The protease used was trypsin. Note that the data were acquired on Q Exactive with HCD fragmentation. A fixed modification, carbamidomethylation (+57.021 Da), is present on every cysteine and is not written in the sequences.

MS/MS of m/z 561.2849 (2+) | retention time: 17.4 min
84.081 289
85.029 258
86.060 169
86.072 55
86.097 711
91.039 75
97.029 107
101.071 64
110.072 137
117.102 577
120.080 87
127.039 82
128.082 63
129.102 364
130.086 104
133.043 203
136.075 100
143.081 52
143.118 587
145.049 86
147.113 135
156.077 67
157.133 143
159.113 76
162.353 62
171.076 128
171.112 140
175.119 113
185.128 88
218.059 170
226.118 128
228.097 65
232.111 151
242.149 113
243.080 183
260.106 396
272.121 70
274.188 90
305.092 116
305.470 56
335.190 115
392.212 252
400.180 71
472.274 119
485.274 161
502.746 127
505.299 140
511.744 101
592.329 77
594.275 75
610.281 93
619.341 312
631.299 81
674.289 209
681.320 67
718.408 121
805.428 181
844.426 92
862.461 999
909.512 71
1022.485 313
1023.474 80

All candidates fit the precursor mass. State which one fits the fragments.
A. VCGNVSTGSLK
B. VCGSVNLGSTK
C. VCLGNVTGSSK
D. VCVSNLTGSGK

VCGSVNLGSTK, option B. Ion types: b and y; matched: 8 for A, 11 for B, 5 for C and 5 for D.

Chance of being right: 99%
Peak labels: immonium K-NH3 (84.081) | immonium L/I (86.097) | y1-H2O (129.102) | y1-NH3 (130.086) | immonium C(cam) (133.043) | y1 (147.113) | a2 (232.111) | b2 (260.106) | CGS internal (305.092) | y3 (335.190) | y4 (392.212) | y10-H2O 2+ (502.746) | y5 (505.299) | y10 2+ (511.744) | y6 (619.341) | y7 (718.408) | y8 (805.428) | y9 (862.461) | y10 (1022.485)